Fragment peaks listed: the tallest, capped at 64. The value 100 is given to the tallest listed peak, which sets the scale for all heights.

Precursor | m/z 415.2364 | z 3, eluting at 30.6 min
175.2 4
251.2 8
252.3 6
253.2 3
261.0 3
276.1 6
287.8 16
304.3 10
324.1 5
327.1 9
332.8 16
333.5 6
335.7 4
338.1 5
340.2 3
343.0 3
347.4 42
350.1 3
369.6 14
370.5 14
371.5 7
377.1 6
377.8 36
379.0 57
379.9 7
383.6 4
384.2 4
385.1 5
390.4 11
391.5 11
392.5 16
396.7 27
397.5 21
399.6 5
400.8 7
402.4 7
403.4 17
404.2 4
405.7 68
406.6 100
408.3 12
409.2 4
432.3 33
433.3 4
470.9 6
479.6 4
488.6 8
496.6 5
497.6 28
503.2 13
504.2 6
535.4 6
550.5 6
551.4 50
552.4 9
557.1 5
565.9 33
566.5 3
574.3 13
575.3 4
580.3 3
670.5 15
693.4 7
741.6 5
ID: SR(+6.02)SVAWDALAR(+6.02)
Estimated confidence: more likely than not
Observed mass: 1242.687 Da
Ion assignments:
347.4: b6++
369.6: y6++
408.3: a4
497.6: y9++
551.4: y5
552.4: y5 isotope
693.4: b6

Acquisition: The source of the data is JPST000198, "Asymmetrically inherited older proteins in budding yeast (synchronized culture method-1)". Source species: Saccharomyces cerevisiae. Recorded for this sample: material: daughter cells; treatment: alpha-factor synchronization; time: one cell cycle after G1 release; fraction: fraction 12. The protease used was trypsin. For these measurements the instrument was LTQ Orbitrap. Low-resolution MS/MS; allow 0.5 m/z on fragment masses.